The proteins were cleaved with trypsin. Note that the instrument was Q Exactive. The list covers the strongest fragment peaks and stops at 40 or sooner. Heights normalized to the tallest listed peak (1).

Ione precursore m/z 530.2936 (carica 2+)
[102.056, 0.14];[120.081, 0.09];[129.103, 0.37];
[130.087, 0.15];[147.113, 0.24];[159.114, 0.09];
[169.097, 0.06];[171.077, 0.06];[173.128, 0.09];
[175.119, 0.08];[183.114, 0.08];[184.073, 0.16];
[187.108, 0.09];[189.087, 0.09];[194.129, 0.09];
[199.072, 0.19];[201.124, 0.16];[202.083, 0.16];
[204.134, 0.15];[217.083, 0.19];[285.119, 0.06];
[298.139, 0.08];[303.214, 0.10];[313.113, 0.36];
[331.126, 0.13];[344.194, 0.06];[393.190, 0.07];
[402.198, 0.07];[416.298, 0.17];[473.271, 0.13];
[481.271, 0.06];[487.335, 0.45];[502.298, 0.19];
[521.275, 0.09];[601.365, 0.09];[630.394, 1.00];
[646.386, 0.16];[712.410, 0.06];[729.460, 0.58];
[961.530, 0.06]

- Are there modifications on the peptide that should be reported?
  Modified: yes (methylation on E6).

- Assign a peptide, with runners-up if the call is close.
  1. GGSEVE[+14.0157]ALRK, 90%

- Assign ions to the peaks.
  147.113 [y1]; 303.214 [y2]; 416.298 [y3]; 487.335 [y4]; 630.394 [y5]; 729.460 [y6]; 473.271 [y8²⁺]; 202.083 [b3]; 331.126 [b4]; 129.103 [y1-H2O]; 130.087 [y1-NH3]; 184.073 [b3-H2O]; 313.113 [b4-H2O]; 189.087 [int(SE-CO)]; 199.072 [int(SE-H2O)]; 217.083 [int(SE)]; 102.056 [immonium E]

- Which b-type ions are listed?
  b3 and b4.